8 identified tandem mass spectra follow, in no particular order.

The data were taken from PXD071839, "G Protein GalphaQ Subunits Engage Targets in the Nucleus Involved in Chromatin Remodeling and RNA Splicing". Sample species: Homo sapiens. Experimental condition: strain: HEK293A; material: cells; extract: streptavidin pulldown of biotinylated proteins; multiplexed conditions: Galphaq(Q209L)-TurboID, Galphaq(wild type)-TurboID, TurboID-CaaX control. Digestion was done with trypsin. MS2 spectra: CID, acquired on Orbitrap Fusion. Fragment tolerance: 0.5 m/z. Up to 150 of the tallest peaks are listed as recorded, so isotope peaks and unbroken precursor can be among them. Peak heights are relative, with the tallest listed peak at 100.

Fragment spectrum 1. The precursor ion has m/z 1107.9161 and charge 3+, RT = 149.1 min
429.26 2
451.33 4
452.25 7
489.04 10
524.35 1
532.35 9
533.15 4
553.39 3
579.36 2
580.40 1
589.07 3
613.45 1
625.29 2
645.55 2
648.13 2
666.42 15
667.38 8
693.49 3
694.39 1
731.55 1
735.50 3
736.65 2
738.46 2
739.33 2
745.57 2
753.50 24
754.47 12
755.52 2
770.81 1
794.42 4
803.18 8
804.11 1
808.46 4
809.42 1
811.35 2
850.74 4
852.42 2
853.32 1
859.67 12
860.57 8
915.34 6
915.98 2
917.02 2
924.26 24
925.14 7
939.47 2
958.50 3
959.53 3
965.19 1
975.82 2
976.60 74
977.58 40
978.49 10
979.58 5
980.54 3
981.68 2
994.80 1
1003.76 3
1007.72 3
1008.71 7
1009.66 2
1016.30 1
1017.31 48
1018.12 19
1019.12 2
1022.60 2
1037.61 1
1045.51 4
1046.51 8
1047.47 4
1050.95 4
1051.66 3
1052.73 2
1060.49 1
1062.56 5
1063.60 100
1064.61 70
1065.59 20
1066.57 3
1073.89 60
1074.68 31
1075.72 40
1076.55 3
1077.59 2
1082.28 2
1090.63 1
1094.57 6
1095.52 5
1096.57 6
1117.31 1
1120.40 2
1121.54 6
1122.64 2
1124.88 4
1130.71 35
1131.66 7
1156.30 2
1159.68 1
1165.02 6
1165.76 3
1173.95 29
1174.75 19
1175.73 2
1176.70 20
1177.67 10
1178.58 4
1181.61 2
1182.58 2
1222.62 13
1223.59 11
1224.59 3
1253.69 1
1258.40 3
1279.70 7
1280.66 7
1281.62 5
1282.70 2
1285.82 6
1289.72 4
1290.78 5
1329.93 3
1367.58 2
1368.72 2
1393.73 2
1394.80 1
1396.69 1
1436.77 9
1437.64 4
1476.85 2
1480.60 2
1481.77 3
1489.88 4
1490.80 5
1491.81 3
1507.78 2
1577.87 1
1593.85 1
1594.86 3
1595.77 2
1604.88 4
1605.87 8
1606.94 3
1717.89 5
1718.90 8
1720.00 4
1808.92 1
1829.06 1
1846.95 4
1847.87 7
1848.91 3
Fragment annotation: 451.33 -> y1 +K(tmtpro) | 579.36 -> y2 +Q | 693.49 -> y3 +N | 808.46 -> y4 +D | 976.60 -> y6 +PA | 489.04 -> y6++ | 1063.60 -> y7 +S | 532.35 -> y7++ | 1176.70 -> y8 +I | 1289.72 -> y9 +L | 738.46 -> y10++ +W | 452.25 -> b1 +(tmtpro)-F | 553.39 -> b2 +T | 666.42 -> b3 +L | 753.50 -> b4 +S | 1094.57 -> b7 +PED | 1222.62 -> b8 +Q | 1279.70 -> b9 +G | 1489.88 -> b11 +PL | 1846.95 -> b14 +DIE | 924.26 -> b14++ | 1017.31 -> b15++ +W | 1073.89 -> b16++ +L | 1173.95 -> b18++ +IS | 959.53 -> y6-NH3 | 1046.51 -> y7-NH3 | 735.50 -> b4-H2O | 859.67 -> y12++ or b13++ | 667.38 -> b3 13C | 694.39 -> y3 13C | 754.47 -> b4 13C | 809.42 -> y4 13C | 977.58 -> y6 13C | 1047.47 -> y7-NH3 13C | 1064.61 -> y7 13C | 1095.52 -> b7 13C | 1177.67 -> y8 13C | 1223.59 -> b8 13C
Top hit: (tmtpro)-FTLSPEDQGPLDIEWLISPADNQK(tmtpro) [very high]
Modified residues: a TMTpro tag on the N-terminus and a TMTpro tag on K24 | Precursor mass error: -4.8 ppm | Cleavages seen: 17 of 23 | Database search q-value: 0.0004 | From protein: Coxsackievirus and adenovirus receptor (CXADR, P78310) | Taxon: Homo sapiens

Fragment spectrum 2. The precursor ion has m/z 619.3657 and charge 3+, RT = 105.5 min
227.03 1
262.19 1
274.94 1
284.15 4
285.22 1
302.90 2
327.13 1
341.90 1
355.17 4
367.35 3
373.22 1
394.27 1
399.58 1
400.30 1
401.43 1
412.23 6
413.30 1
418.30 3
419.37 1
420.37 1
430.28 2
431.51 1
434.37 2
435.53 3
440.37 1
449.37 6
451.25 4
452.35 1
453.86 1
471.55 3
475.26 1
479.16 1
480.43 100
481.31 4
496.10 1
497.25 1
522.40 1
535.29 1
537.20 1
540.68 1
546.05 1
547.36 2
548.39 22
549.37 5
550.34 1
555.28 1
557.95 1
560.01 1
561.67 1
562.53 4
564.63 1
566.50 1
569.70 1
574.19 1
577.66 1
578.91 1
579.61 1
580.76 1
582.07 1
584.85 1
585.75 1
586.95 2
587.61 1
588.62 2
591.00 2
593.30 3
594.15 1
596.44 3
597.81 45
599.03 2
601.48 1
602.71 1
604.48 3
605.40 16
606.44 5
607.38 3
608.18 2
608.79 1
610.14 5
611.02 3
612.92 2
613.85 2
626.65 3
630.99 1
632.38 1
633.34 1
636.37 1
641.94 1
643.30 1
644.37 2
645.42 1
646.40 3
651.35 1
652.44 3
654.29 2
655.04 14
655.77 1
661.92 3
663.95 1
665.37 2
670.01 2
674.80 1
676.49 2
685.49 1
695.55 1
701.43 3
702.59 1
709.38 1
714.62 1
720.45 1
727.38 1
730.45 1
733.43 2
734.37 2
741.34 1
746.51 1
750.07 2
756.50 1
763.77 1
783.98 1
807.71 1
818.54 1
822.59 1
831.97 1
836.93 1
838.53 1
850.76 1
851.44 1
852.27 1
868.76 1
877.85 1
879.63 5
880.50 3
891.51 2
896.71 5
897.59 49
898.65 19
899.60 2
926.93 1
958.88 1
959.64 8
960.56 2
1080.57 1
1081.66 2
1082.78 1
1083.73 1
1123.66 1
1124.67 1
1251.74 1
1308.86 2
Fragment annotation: 451.25 -> y1 +K(tmtpro) | 548.39 -> y2 +P | 605.40 -> y3 +G | 367.35 -> y5++ +GA | 959.64 -> y7 +PE | 480.43 -> y7++ | 418.30 -> b1 +(tmtpro)-L | 701.43 -> b4 +PEG | 897.59 -> b6 +PV | 449.37 -> b6++ | 562.53 -> b8++ +PE | 591.00 -> b9++ +G | 655.04 -> b11++ +AG | 597.81 -> y10-H2O++ | 879.63 -> b6-H2O | 419.37 -> b1 13C | 452.35 -> y1 13C | 549.37 -> y2 13C | 606.44 -> y3 13C | 702.59 -> b4 13C | 880.50 -> b6-H2O 13C | 898.65 -> b6 13C | 960.56 -> y7 13C
Top hit: (tmtpro)-LPEGPVPEGAGPK(tmtpro) [very high]
Modified residues: a TMTpro tag on the N-terminus and a TMTpro tag on K13 | Precursor mass error: +2.8 ppm | Cleavages seen: 8 of 12 | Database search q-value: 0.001 | From protein: Protein AHNAK2 (AHNAK2, Q8IVF2) | Taxon: Homo sapiens

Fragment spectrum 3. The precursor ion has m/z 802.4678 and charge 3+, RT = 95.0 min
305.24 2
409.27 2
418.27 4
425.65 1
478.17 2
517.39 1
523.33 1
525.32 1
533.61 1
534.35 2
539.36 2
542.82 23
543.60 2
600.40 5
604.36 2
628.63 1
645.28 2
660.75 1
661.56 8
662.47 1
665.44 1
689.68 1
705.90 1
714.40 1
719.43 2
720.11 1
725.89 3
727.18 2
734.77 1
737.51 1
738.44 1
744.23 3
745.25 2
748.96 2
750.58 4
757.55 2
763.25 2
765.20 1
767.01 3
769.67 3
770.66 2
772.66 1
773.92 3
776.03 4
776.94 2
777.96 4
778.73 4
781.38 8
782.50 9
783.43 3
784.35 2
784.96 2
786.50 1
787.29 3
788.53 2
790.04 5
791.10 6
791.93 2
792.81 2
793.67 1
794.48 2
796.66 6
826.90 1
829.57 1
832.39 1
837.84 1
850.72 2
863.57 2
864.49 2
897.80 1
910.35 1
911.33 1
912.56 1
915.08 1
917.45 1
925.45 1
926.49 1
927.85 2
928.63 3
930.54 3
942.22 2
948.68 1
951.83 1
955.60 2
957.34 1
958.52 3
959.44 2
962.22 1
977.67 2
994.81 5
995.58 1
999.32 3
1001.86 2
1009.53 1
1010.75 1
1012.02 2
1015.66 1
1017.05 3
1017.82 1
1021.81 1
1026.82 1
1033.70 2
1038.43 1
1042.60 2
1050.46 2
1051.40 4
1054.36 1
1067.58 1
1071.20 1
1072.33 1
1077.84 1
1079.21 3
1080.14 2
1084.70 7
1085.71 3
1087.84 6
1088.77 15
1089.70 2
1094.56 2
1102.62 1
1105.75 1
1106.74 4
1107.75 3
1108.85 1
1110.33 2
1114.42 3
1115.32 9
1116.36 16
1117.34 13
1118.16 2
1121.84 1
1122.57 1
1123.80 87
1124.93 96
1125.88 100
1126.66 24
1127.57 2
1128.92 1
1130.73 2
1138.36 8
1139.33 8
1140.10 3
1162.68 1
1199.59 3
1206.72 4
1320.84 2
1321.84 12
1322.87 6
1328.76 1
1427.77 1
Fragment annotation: 955.60 -> y5 | 1084.70 -> y6 +E | 542.82 -> y6++ | 1199.59 -> y7 +D | 600.40 -> y7++ | 418.27 -> b1 +(tmtpro)-L | 1206.72 -> b5 | 1321.84 -> b6 +D | 661.56 -> b6++ | 725.89 -> b7++ +E | 942.22 -> b8++ +K(tmtpro) | 999.32 -> b9++ +N | 1042.60 -> b10++ +S | 1116.36 -> b11++ +F | 1085.71 -> y6 13C | 1322.87 -> b6 13C
Top hit: (tmtpro)-LK(tmtpro)QVEDEK(tmtpro)NSFR [very high]
Modified residues: a TMTpro tag on the N-terminus, a TMTpro tag on K2 and a TMTpro tag on K8 | Precursor mass error: -3.3 ppm | Cleavages seen: 8 of 11 | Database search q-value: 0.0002 | From protein: Myosin-9 (MYH9, P35579) | Taxon: Homo sapiens

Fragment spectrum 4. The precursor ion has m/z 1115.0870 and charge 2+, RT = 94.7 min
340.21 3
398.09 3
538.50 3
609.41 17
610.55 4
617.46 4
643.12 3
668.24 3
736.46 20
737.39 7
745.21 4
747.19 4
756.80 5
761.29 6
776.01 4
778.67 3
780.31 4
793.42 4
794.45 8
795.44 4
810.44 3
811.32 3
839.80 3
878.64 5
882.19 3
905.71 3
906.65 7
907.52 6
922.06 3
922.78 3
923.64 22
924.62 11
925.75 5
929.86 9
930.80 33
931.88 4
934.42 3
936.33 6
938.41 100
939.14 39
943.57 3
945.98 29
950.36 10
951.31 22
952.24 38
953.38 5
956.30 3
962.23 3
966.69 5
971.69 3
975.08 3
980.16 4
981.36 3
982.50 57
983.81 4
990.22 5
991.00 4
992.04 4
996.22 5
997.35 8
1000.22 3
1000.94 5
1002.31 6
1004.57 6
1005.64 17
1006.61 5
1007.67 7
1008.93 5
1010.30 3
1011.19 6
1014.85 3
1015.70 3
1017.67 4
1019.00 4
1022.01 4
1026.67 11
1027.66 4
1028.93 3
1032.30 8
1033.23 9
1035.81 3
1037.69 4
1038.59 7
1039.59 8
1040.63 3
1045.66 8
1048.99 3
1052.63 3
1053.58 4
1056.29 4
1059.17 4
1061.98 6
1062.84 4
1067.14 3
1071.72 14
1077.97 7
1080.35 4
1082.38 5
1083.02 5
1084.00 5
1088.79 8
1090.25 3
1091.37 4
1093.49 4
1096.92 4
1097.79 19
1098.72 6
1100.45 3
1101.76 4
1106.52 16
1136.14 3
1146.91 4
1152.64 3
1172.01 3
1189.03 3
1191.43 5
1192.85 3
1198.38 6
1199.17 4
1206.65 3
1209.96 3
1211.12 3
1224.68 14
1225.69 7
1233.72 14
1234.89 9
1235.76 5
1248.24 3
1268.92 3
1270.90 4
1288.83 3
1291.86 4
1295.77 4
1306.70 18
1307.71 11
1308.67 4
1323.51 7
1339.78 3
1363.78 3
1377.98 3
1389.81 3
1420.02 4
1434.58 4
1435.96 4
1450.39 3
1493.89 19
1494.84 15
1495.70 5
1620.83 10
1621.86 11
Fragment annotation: 538.50 -> y2 +SK(tmtpro) | 609.41 -> y3 +A | 923.64 -> y7 | 1038.59 -> y8 +D | 1224.68 -> y10 +GE | 1493.89 -> y13 +GLV | 736.46 -> b5 | 793.42 -> b6 +G | 1005.64 -> b8 +LV | 1306.70 -> b11 +GED | 1363.78 -> b12 +G | 1620.83 -> b15 +AAD | 1206.65 -> y10-H2O | 878.64 -> a7 | 610.55 -> y3 13C | 737.39 -> b5 13C | 924.62 -> y7 13C | 1006.61 -> b8 13C | 1225.69 -> y10 13C | 1307.71 -> b11 13C | 1494.84 -> y13 13C | 1621.86 -> b15 13C
Top hit: (tmtpro)-TSGADGLVGEDGAADASK(tmtpro) [very high]
Modified residues: a TMTpro tag on the N-terminus and a TMTpro tag on K18 | Precursor mass error: +7.9 ppm | Cleavages seen: 8 of 17 | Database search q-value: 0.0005 | From protein: Proline-rich protein 12 (PRR12, Q9ULL5) | Taxon: Homo sapiens

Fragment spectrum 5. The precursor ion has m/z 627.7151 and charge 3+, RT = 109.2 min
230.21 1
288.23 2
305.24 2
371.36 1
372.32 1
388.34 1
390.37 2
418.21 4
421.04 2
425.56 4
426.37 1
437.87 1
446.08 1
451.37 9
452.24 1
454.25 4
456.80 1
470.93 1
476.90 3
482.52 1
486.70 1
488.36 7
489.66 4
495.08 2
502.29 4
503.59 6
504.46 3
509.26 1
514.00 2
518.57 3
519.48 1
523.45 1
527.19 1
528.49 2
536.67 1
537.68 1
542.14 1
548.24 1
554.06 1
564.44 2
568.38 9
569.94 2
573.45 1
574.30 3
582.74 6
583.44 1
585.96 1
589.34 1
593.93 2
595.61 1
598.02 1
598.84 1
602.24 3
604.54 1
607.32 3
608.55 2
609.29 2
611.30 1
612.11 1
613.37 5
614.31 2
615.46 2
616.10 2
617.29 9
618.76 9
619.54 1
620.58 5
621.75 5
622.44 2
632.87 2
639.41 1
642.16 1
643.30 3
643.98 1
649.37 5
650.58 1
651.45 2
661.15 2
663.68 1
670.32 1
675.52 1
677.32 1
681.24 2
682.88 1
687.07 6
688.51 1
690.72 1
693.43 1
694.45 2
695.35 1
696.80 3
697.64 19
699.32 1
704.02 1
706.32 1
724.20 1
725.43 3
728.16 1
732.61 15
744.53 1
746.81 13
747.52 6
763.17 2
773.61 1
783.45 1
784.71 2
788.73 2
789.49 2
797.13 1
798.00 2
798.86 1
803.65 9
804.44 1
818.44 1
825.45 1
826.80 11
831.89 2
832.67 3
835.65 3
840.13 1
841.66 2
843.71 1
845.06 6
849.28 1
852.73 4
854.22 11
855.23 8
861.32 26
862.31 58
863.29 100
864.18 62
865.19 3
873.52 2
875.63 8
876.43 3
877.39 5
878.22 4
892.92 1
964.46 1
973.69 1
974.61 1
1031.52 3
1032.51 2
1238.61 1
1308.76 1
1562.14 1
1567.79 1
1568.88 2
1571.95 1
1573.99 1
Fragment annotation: 488.36 -> y4 | 617.29 -> y5 +E | 875.63 -> y7 +EE | 1031.52 -> y9 +GV | 732.61 -> y10++ +K(tmtpro) | 418.21 -> b1 +(tmtpro)-I | 568.38 -> b5++ | 697.64 -> b7++ +EE | 803.65 -> b9++ +VL | 854.22 -> b10++ +T | 832.67 -> b2-H2O | 746.81 -> b8++ or y6 | 876.43 -> y7 13C | 1032.51 -> y9 13C
Top hit: (tmtpro)-IK(tmtpro)GVEEEVLTR [very high]
Modified residues: a TMTpro tag on the N-terminus and a TMTpro tag on K2 | Precursor mass error: +0.4 ppm | Cleavages seen: 8 of 10 | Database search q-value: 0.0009 | From protein: Coiled-coil domain-containing protein 138 (CCDC138, Q96M89) | Taxon: Homo sapiens

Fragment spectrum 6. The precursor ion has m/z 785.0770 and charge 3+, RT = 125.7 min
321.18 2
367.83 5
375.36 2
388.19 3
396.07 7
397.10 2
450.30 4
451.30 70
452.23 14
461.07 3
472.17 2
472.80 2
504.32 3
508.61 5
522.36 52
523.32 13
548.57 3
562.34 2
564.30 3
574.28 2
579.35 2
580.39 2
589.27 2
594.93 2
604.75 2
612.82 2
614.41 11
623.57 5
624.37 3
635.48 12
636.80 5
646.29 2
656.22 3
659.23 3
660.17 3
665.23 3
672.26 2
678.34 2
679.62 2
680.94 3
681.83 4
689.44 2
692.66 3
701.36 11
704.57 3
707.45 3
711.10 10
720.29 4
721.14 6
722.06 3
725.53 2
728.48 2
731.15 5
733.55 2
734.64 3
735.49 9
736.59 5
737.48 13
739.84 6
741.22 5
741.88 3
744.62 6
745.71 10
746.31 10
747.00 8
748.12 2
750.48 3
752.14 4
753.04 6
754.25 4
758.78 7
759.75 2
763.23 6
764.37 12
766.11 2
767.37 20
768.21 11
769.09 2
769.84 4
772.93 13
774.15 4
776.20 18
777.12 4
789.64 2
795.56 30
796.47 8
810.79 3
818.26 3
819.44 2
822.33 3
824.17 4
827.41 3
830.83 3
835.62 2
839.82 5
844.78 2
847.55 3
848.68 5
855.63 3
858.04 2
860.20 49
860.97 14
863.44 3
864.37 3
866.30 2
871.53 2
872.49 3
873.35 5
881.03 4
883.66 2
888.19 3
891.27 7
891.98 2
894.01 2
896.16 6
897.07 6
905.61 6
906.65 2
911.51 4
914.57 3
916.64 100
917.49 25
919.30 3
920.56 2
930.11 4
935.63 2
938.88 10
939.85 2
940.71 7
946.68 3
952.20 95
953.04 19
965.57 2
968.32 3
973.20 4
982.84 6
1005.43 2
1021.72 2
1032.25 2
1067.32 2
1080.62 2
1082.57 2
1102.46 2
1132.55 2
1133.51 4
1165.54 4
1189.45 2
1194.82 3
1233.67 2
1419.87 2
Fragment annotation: 451.30 -> y1 +K(tmtpro) | 522.36 -> y2 +A | 635.48 -> y3 +I | 764.37 -> y4 +E | 750.48 -> b4 | 1189.45 -> b7 +YFE | 745.71 -> b10++ +TEA | 795.56 -> b11++ +V | 860.20 -> b12++ +E | 916.64 -> b13++ +I | 952.20 -> b14++ +A | 701.36 -> b9-H2O++ | 452.23 -> y1 13C | 523.32 -> y2 13C
Top hit: (tmtpro)-DSENYFETEAVEIAK(tmtpro) [very high]
Modified residues: a TMTpro tag on the N-terminus and a TMTpro tag on K15 | Precursor mass error: +4.7 ppm | Cleavages seen: 7 of 14 | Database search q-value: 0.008 | From protein: Breast cancer type 2 susceptibility protein (BRCA2, P51587) | Taxon: Homo sapiens

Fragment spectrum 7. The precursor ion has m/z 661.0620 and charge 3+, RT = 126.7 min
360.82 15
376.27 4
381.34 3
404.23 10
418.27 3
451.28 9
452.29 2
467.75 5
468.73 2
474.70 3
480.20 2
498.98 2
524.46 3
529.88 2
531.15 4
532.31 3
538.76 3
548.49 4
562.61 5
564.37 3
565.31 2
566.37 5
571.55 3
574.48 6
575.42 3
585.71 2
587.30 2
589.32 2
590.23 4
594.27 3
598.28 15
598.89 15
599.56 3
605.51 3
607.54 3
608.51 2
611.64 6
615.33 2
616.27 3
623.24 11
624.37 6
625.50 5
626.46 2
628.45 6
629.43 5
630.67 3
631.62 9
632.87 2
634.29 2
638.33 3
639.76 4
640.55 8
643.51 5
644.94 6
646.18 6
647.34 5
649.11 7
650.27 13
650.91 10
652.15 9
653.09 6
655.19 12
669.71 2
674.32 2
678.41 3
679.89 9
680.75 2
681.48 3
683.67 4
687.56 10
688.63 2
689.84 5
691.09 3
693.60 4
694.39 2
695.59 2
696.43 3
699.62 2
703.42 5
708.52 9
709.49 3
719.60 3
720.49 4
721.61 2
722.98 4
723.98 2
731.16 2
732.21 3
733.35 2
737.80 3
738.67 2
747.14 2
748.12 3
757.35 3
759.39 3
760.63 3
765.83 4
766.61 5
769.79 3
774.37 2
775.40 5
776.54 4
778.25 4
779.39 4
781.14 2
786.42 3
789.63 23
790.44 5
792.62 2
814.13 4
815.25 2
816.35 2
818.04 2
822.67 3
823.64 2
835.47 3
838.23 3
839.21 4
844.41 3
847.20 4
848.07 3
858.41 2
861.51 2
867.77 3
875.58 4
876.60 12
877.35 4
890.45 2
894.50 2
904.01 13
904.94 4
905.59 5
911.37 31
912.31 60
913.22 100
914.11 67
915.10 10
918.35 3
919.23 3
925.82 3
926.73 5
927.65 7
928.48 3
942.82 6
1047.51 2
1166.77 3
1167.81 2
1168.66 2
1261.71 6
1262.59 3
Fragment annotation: 720.49 -> y3 +K(tmtpro)LR | 360.82 -> y3++ | 835.47 -> y4 +D | 789.63 -> y10++ | 404.23 -> b1 +(tmtpro)-V | 1047.51 -> b6 | 631.62 -> b8++ +VD | 904.01 -> b10++ +K(tmtpro)L | 687.56 -> y9-H2O++ | 655.19 -> precursor-H2O+++ | 721.61 -> y3 13C
Top hit: (tmtpro)-VWLSQEVDK(tmtpro)LR [high]
Modified residues: a TMTpro tag on the N-terminus and a TMTpro tag on K9 | Precursor mass error: -0.6 ppm | Cleavages seen: 5 of 10 | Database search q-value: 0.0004 | From protein: Sperm-associated antigen 5 (SPAG5, Q96R06) | Taxon: Homo sapiens

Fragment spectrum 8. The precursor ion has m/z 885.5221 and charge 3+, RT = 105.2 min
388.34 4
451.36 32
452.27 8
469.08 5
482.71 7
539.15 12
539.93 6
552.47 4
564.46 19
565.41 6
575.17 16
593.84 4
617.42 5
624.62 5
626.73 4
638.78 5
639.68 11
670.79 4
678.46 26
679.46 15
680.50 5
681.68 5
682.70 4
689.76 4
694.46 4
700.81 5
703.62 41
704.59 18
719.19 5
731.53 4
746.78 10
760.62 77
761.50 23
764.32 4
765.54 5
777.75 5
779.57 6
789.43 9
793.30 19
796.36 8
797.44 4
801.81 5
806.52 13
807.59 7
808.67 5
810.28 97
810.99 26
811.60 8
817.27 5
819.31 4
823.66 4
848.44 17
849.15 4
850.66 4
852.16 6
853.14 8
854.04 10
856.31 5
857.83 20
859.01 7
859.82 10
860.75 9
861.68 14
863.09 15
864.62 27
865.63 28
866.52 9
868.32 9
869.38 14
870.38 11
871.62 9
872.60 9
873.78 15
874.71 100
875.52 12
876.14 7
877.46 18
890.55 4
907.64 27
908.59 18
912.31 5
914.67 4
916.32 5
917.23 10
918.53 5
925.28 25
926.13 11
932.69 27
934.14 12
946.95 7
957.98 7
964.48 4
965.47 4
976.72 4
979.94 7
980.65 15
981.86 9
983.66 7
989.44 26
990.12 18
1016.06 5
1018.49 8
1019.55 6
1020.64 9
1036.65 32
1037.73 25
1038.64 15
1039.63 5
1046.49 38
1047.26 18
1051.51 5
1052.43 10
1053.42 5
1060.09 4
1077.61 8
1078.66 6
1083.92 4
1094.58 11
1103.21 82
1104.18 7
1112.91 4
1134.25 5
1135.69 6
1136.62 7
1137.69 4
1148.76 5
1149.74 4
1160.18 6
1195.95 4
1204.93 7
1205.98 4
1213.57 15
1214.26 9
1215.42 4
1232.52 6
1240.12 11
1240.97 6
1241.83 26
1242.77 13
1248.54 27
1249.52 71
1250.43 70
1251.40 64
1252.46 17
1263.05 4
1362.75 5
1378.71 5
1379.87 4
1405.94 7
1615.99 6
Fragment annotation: 451.36 -> y1 +K(tmtpro) | 564.46 -> y2 +L | 678.46 -> y3 +N | 806.52 -> y4 +Q | 907.64 -> y5 +T | 1036.65 -> y6 +E | 1135.69 -> y7 +V | 1378.71 -> y9 +EN | 1148.76 -> b5 | 575.17 -> b5++ | 1405.94 -> b7 +QE | 703.62 -> b7++ | 760.62 -> b8++ +N | 810.28 -> b9++ +V | 874.71 -> b10++ +E | 925.28 -> b11++ +T | 989.44 -> b12++ +Q | 1046.49 -> b13++ +N | 890.55 -> y5-NH3 | 865.63 -> b10-H2O++ | 823.66 -> a2 | 789.43 -> y11++ or y4-NH3 | 452.27 -> y1 13C | 565.41 -> y2 13C | 679.46 -> y3 13C | 807.59 -> y4 13C | 908.59 -> y5 13C | 1037.73 -> y6 13C | 1149.74 -> b5 13C | 1379.87 -> y9 13C
Top hit: (tmtpro)-K(tmtpro)NLLAQENVETQNLK(tmtpro) [very high]
Modified residues: a TMTpro tag on the N-terminus, a TMTpro tag on K1 and a TMTpro tag on K15 | Precursor mass error: -5.3 ppm | Cleavages seen: 10 of 14 | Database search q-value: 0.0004 | From protein: Afadin- and alpha-actinin-binding protein (SSX2IP, Q9Y2D8) | Taxon: Homo sapiens